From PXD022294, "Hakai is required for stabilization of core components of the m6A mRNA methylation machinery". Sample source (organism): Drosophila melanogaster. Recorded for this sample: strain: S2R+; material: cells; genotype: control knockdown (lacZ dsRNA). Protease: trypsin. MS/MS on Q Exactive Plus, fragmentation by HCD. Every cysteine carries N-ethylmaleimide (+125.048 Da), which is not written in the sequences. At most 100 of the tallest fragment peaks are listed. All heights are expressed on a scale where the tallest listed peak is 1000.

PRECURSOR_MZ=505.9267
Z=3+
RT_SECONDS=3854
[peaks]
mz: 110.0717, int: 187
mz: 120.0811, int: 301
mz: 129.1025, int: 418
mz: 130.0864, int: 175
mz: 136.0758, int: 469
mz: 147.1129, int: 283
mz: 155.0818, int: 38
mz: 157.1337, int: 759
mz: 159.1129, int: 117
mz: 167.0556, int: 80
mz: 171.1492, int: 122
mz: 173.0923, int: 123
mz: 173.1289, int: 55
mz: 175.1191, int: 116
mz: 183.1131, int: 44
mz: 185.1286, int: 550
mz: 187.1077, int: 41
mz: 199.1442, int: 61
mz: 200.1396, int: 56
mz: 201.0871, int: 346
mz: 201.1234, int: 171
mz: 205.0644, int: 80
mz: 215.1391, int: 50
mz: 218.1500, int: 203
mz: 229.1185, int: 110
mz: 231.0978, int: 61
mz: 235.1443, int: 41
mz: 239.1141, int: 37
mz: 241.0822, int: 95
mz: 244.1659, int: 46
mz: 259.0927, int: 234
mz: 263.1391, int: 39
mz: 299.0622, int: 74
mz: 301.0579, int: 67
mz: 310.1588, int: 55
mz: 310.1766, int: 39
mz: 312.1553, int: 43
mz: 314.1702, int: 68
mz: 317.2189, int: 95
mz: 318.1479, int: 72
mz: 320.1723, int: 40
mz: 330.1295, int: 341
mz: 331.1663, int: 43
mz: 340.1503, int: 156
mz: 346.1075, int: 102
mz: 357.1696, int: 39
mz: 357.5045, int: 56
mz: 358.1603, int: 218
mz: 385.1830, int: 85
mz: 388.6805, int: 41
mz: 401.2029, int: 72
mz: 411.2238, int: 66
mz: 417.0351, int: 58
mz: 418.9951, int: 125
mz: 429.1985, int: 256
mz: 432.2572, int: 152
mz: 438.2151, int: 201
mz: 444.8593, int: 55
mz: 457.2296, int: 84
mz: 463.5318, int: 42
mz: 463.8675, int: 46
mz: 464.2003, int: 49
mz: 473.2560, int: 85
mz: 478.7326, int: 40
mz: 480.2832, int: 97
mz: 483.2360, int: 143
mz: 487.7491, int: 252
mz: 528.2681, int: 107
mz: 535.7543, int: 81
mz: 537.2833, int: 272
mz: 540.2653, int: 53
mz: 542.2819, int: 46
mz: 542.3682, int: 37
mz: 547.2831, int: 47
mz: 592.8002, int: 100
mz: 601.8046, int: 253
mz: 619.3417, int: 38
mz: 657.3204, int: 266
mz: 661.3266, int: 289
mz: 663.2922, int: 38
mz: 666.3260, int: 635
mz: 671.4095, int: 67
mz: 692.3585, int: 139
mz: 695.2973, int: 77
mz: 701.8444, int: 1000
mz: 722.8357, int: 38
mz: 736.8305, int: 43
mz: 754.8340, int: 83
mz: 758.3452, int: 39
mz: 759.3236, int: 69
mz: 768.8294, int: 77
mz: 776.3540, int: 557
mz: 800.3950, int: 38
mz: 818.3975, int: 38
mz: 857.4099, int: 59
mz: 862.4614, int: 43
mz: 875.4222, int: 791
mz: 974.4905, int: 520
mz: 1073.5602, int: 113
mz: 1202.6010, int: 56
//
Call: IAEEVVVDNDREK, probability 99%
Modifications: none | Molecular formula: C63H106N18O25 | Mass error: +0.4 ppm | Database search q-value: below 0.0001 | Protein match: E3 ubiquitin-protein ligase listerin (Ltn1, Q9VW09) | Location: 729-741 | Taxon: Drosophila melanogaster
Labelled peaks:
y1+ 147.1129
y3+ 432.2572
y4+ 547.2831
y5+ 661.3266
y5++ 331.1663
y6+ 776.3540
y6++ 388.6805
y7+ 875.4222
y7++ 438.2151
y8+ 974.4905
y8++ 487.7491
y9+ 1073.5602
y9++ 537.2833
y10+ 1202.6010
y10++ 601.8046
y11++ 666.3260
y12++ 701.8444
b2+ 185.1286
b3+ 314.1702
b5+ 542.2819
y1-H2O+ 129.1025
y1-NH3+ 130.0864
y6-H2O+ 758.3452
y6-NH3+ 759.3236
y7-H2O+ 857.4099
y10-H2O++ 592.8002
y11-H2O++ 657.3204
a2+ 157.1337
internal VV-CO 171.1492
internal AE-CO 173.0923
internal VV 199.1442
internal AE 201.0871
internal EV-CO 201.1234
internal EV 229.1185
internal EE-CO 231.0978
internal EE-H2O 241.0822
internal EE 259.0927
internal AEE 330.1295
internal EEV-H2O 340.1503
internal EEV 358.1603
internal AEEV 429.1985
internal EEVV 457.2296
Probable co-eluting peptide: RYYPHTHNM[+15.9949]DGFYVAK (4+, m/z 504.49): y2+ 218.1500, y3+ 317.2189, b2+ 320.1723, y4+ 480.2832, b3+ 483.2360, b6+ 818.3975